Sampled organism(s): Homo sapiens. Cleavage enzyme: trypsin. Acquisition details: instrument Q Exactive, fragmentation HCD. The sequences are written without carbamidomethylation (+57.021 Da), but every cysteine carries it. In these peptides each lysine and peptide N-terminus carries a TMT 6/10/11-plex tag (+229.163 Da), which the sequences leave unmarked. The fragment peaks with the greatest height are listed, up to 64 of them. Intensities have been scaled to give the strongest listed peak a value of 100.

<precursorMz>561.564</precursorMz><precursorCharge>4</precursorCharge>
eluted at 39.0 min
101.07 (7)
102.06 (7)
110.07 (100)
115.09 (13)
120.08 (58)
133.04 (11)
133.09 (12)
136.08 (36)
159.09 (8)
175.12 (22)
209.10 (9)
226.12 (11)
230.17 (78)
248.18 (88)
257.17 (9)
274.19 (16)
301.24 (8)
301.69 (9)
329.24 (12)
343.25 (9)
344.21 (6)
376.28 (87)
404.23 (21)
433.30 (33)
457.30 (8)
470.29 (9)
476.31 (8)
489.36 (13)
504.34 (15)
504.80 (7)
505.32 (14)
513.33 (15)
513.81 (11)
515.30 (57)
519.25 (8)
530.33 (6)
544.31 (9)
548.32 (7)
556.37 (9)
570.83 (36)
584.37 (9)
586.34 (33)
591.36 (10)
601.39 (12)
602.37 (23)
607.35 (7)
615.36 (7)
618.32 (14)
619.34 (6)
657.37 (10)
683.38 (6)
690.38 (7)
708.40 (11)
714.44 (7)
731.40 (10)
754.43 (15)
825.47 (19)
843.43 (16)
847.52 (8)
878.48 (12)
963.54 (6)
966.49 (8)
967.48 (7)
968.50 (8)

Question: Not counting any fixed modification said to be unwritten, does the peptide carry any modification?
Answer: Negative.

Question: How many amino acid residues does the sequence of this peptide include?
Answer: Its length is 18 residues.

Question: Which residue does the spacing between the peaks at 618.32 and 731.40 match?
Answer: Gap 113.08: leucine or isoleucine (L/I), residue mass 113.08.

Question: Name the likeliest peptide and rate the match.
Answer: RPTELLSNPQFIVDGATR, firm

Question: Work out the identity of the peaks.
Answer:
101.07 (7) immonium Q
102.06 (7) immonium E
110.07 (100) n/a
115.09 (13) n/a
120.08 (58) immonium F
133.04 (11) n/a
133.09 (12) n/a
136.08 (36) n/a
159.09 (8) n/a
175.12 (22) y1
209.10 (9) n/a
226.12 (11) n/a
230.17 (78) intact tag
248.18 (88) n/a
257.17 (9) n/a
274.19 (16) n/a
301.24 (8) n/a
301.69 (9) n/a
329.24 (12) n/a
343.25 (9) n/a
344.21 (6) n/a
376.28 (87) n/a
404.23 (21) y4
433.30 (33) n/a
457.30 (8) n/a
470.29 (9) b6++
476.31 (8) n/a
489.36 (13) n/a
504.34 (15) n/a
504.80 (7) b7-H2O++
505.32 (14) n/a
513.33 (15) n/a
513.81 (11) b7++
515.30 (57) n/a
519.25 (8) y5
530.33 (6) n/a
544.31 (9) n/a
548.32 (7) n/a
556.37 (9) a3
570.83 (36) b8++
584.37 (9) b3
586.34 (33) n/a
591.36 (10) n/a
601.39 (12) n/a
602.37 (23) n/a
607.35 (7) n/a
615.36 (7) n/a
618.32 (14) y6
619.34 (6) n/a
657.37 (10) n/a
683.38 (6) b10++
690.38 (7) n/a
708.40 (11) n/a
714.44 (7) n/a
731.40 (10) y7
754.43 (15) n/a
825.47 (19) n/a
843.43 (16) n/a
847.52 (8) n/a
878.48 (12) y8
963.54 (6) n/a
966.49 (8) n/a
967.48 (7) n/a
968.50 (8) n/a

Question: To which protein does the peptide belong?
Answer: Calpain-1 catalytic subunit (CAPN1, P07384), residues 87 to 104.

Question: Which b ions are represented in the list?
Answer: b3, b6, b7, b8 and b10.

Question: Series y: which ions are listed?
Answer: y1, y4, y5, y6, y7 and y8.

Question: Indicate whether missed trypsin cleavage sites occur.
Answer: It has none.